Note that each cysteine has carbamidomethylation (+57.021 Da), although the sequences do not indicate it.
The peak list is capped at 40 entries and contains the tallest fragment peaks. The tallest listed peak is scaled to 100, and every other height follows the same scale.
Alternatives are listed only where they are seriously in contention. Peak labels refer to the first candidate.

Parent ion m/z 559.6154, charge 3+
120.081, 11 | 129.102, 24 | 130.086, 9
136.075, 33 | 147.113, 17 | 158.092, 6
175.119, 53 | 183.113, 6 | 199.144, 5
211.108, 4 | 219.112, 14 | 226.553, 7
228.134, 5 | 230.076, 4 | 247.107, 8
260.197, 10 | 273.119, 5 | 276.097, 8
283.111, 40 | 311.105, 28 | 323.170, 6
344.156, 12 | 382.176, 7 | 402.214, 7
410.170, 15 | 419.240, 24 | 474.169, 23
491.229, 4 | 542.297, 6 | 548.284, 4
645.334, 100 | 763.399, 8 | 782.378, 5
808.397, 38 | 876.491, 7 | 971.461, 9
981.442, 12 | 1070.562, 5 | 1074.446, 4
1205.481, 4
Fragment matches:
- y6-NH3, 645.33
- imm Y, 136.08
- y1-H2O, 129.10
- y1, 147.11
- y2, 260.20
- y1-NH3, 130.09
- y7, 763.40
- y8, 876.49
- y6-NH3^2, 323.17
- y10, 1070.56
- b2, 228.13
- y14^2, 782.38
- b2-NH3, 211.11
Plausible peptides: {"INDTYGHLTGDMVLK": 0.99}
Modifications: none
Chemical formula: C73H117N19O24S
Mass error: +0.2 ppm
Share of listed intensity explained: 39%
Protein: Diguanylate cyclase (GGDEF) domain-containing protein (Ferpe_0785, H9UBK9)
Protein's organism: Fervidobacterium pennivorans
Order not shown by the fragments: D3-Y5, G6-H7, T9-V13
Likely also present: M(ox)YYPEPFR, charge 2, m/z 559.75; its peaks: y1 175.12, b2 311.11, y3 419.24, b3 474.17, y4 548.28, y6 808.40, y7 971.46

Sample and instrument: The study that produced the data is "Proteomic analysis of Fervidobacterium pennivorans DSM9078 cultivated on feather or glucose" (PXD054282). Origin (species): Fervidobacterium pennivorans DSM 9078. Experimental condition: strain: DSM 9078; genome: CP003260. Proteins were cut into peptides with trypsin. What were the spectra measured on? Orbitrap Exploris 480.